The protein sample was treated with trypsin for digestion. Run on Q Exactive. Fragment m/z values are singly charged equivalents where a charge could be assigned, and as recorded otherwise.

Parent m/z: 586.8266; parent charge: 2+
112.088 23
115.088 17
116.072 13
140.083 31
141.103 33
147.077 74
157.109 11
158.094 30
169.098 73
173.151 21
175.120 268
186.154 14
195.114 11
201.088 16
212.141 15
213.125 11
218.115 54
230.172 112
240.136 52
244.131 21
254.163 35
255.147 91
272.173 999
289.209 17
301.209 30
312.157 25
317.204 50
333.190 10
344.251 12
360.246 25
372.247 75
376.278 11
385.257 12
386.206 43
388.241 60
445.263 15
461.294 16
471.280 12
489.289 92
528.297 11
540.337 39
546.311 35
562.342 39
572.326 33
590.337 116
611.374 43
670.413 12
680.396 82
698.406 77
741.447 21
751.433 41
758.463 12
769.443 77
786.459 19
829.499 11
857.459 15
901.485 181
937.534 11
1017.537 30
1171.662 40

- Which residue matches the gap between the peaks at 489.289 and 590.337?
  The match is threonine (T): gap 101.048, residue mass 101.048.

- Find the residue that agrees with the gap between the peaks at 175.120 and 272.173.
  Difference 97.053, in line with proline (P) (residue mass 97.053).

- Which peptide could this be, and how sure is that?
  (tmt)-SATTPVDPR
Chance of being right: 0.99
Other contenders: none found

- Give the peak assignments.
  112.088 [R-NH3 immonium], 157.109 [y1-H2O+], 158.094 [y1-NH3+], 175.120 [y1+], 230.172 [intact tag], 254.163 [y2-H2O+], 255.147 [y2-NH3+], 272.173 [y2+], 289.209 [a1+], 312.157 [PVD internal], 317.204 [b1+], 360.246 [a2+], 388.241 [b2+], 461.294 [a3+], 471.280 [b3-H2O+], 489.289 [b3+], 562.342 [a4+], 572.326 [b4-H2O+], 590.337 [b4+], 758.463 [a6+], 786.459 [b6+], 901.485 [b7+]

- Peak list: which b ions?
  b1, b2, b3, b4, b6 and b7.